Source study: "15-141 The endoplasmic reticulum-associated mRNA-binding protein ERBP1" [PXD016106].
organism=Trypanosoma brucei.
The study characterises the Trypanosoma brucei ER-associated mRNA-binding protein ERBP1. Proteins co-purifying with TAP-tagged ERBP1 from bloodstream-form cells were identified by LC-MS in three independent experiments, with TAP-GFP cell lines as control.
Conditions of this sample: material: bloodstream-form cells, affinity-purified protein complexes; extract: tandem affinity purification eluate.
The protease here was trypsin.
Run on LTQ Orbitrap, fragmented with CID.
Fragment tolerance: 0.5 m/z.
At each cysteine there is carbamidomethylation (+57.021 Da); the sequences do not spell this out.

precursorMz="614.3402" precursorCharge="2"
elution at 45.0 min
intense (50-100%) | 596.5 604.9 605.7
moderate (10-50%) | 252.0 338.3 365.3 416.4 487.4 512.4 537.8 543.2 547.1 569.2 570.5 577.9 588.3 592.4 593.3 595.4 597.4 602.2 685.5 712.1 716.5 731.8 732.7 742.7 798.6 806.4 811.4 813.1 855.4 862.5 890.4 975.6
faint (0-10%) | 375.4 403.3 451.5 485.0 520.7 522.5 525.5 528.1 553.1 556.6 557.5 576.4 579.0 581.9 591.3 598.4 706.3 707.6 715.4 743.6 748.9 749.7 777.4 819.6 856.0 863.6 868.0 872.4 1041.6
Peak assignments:
y2	338.3
y3	451.5
y4	522.5
b6-H2O	525.5
b6	543.2
parent-H2O 2+	605.7
y5	685.5
b7	706.3
b8	777.4
y6	798.6
y7	855.4
b9-H2O	872.4
b9	890.4
y9	1041.6
Proposed sequence: VSSVGLYALYR
Assignment confidence: 99%
Runners-up: none found
Theoretical neutral mass: 1226.6659 Da; Precursor mass error: -0.1 ppm; Share of listed intensity explained: 22%; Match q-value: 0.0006; Species: Trypanosoma brucei; Observed mass: 1226.666 Da; Stretches of unproven order: V1-S2, S3-V4, Y10-R11